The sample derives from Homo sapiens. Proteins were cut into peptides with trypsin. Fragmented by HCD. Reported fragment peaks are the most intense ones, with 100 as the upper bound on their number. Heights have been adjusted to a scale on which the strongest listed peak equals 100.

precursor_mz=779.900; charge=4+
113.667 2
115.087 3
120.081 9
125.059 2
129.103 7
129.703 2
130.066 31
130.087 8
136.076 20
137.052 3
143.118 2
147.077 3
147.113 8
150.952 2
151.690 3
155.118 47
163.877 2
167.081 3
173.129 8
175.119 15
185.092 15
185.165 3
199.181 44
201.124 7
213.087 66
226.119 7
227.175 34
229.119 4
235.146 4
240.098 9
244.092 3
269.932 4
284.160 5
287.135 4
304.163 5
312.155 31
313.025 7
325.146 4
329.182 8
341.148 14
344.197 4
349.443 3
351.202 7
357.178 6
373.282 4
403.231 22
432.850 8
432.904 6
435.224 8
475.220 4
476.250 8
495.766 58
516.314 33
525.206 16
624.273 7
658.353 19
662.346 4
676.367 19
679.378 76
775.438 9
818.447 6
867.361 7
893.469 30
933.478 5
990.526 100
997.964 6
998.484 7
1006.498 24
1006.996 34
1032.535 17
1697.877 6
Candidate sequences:
  (carb)-LFSLSSVEQLDQVHGSNEIPDVYIVER | highly likely, 90%
Mods: carbamylation on the N-terminus | Elemental formula: C137H214N36O47 | Bond coverage: 7 of 26 | Taxon: Homo sapiens
What each peak is: 120.081 = immonium F, 129.103 = a1, 136.076 = immonium Y, 175.119 = y1, 287.135 = y2-NH3, 304.163 = b2, 312.155 = internal PDV, 357.178 = internal VEQ, 403.231 = y3, 435.224 = internal FSLS, 475.220 = internal PDVY, 495.766 = y8++, 516.314 = y4, 662.346 = y5-NH3, 679.378 = y5, 893.469 = y7, 990.526 = y8